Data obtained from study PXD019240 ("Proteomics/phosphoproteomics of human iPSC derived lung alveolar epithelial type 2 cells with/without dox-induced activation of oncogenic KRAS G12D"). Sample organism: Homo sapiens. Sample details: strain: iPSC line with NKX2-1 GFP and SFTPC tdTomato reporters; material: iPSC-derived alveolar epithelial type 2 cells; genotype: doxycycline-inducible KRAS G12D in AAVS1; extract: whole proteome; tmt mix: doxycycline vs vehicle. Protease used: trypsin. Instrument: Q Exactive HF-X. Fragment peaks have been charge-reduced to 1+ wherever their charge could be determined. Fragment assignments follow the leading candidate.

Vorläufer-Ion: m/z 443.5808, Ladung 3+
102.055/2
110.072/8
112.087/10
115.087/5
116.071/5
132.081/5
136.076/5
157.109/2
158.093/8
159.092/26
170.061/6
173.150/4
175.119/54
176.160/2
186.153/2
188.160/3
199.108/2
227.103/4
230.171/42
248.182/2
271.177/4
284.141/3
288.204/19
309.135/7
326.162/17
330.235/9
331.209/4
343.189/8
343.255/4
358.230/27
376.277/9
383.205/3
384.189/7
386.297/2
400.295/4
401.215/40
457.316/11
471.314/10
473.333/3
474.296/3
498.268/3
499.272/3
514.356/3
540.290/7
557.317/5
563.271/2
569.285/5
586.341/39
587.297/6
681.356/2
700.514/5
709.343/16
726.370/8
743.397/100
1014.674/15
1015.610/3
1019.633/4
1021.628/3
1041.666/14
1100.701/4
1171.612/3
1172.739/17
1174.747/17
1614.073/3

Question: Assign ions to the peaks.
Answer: y1 175.119; y3 401.215; y4 557.317; y5 743.397; b1 358.230; b2 471.314; b3 586.341; y1-H2O 157.109; y1-NH3 158.093; y3-H2O 383.205; y3-NH3 384.189; y4-NH3 540.290; y5-NH3 726.370; a1 330.235; internal-PE-CO 199.108; internal-PE 227.103; internal-WR 343.189; internal-WRPE 569.285; immonium E 102.055; immonium R-NH3 112.087; immonium W 159.092; tag ion 230.171

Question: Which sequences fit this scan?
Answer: (tmt)-QLDWRPER (confidence 99%)

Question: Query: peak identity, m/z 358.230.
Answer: The identity of the m/z 358.230 peak is b1: the first residue (Q), charge 1+.

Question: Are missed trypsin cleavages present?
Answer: No, none.

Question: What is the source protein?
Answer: 17S U2 SnRNP complex component HTATSF1 (HTATSF1, O43719), residues 246 to 253.